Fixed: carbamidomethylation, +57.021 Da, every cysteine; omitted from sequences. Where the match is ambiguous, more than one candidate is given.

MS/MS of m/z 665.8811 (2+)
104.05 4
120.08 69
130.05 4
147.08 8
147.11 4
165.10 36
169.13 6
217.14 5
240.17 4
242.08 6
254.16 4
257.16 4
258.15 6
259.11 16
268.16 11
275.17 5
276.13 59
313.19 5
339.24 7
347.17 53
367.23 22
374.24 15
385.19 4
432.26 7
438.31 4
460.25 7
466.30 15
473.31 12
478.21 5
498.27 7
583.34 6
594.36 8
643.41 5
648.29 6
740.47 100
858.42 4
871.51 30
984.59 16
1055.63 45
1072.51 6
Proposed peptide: FQALMPGIVVQK (prob. 99%)
Modified residues: none | Elemental formula: C62H103N15O15S | Theoretical neutral mass: 1329.7479 Da | Intensity explained: 81% | Bonds covered: 9 of 11 | Source protein: Gylcosyl hydrolase 115 C-terminal domain-containing protein (SMACR_06373, A0A8S8ZMS3) | Location: 1006-1017 | Measured neutral mass: 1329.748 Da | Residues whose order the peaks leave open: F1-Q2, G7-I8
Identified fragments:
104.05 4 imm. M
120.08 69 imm. F
130.05 4 unknown
147.08 8 unknown
147.11 4 y1
165.10 36 unknown
169.13 6 unknown
217.14 5 unknown
240.17 4 unknown
242.08 6 unknown
254.16 4 unknown
257.16 4 y2-H2O
258.15 6 y2-NH3
259.11 16 b2-NH3
268.16 11 internal PGI
275.17 5 y2
276.13 59 b2
313.19 5 internal QAL
339.24 7 unknown
347.17 53 b3
367.23 22 internal PGIV
374.24 15 y3
385.19 4 unknown
432.26 7 a4
438.31 4 unknown
460.25 7 b4
466.30 15 internal PGIVV
473.31 12 y4
478.21 5 unknown
498.27 7 unknown
583.34 6 unknown
594.36 8 internal PGIVVQ
643.41 5 y6
648.29 6 unknown
740.47 100 y7
858.42 4 unknown
871.51 30 y8
984.59 16 y9
1055.63 45 y10
1072.51 6 unknown

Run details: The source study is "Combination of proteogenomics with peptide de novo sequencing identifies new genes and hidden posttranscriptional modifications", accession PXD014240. organism=Sordaria macrospora. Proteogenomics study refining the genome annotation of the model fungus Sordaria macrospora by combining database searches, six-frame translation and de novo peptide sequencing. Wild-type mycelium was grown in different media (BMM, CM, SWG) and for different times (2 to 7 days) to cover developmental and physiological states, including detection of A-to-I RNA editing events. Recorded for this sample: strain: R19027 (wild type); genotype: wild type; genome: PRJNA391581; material: mycelium; time: 7 days; medium: BMM liquid medium; method: trypsin digestion, pH 8. Proteins were subjected to digestion with trypsin.